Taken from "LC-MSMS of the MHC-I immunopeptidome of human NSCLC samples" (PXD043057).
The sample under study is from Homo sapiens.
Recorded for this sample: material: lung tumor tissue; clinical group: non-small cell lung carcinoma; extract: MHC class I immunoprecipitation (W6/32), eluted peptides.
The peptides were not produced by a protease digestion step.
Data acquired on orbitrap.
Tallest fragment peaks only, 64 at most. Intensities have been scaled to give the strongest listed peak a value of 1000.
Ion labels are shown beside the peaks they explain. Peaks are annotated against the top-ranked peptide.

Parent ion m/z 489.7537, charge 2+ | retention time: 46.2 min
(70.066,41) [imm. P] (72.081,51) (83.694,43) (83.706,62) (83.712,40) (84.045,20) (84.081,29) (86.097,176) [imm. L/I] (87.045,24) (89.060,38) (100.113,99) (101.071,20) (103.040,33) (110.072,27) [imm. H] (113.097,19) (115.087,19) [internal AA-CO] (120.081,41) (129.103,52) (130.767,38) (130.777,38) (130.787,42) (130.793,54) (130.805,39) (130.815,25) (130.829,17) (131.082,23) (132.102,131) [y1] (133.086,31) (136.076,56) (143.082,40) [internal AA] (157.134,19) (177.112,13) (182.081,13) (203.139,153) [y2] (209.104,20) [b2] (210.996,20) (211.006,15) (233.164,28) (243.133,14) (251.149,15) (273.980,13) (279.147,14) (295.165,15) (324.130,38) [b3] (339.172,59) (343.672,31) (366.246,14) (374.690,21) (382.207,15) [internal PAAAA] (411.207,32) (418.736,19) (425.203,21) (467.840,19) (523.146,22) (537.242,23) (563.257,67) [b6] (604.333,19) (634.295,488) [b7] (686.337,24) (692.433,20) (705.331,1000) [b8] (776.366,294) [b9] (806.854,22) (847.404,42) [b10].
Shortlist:
#1 AHDPAAAAAAL | 0.99
Formula: C42H67N13O14
Theoretical neutral mass: 977.4930 Da
Precursor error: -0.2 ppm
Share of listed intensity explained: 64%
Bond coverage: 7 of 10
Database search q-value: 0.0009
Source protein: Zinc finger protein 503 (ZNF503, Q96F45)
Protein positions: 452-462
Order not shown by the fragments: A1-H2, P4-A6